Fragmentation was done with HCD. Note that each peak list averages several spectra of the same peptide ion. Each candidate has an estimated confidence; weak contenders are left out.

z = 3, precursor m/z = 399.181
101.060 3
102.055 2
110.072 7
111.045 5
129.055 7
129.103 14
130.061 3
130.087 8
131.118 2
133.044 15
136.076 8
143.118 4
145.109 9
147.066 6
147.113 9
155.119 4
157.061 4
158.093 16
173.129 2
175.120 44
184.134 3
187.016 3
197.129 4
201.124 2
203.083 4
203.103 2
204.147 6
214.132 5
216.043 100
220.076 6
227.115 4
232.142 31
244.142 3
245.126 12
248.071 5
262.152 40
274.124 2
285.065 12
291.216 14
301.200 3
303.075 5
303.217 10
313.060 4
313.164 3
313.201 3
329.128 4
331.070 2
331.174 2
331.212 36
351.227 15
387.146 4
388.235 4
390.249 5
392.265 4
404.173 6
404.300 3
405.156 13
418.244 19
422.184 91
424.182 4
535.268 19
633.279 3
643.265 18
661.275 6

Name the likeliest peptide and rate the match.
[+144.1021]-SVSY[+79.9663]IC[+57.0215]SR
Confidence in the match: high
Other candidates: nothing close

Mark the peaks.
y1 = 175.120, y2 = 262.152, y3 = 422.184, y4 = 535.268, b1 = 232.142, b2 = 331.212, b3 = 418.244, b4 = 661.275, y1-NH3 = 158.093, y2-H2O = 244.142, y2-NH3 = 245.126, y3-H2O = 404.173, y3-NH3 = 405.156, y3-NH3^2 = 203.083, b2-H2O = 313.201, b4-H2O = 643.265, a1 = 204.147, a2 = 303.217, a3 = 390.249, a4 = 633.279, int. C[+57.0215]S-CO = 220.076, int. C[+57.0215]S = 248.071, int. IC[+57.0215] = 274.124, int. SY[+79.9663]-CO = 303.075, int. SY[+79.9663]-H2O = 313.060, int. SY[+79.9663] = 331.070, imm C(cam) = 133.044, imm Y = 136.076, imm Y(ph) = 216.043, tag ion = 145.109

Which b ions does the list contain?
b1, b2, b3 and b4.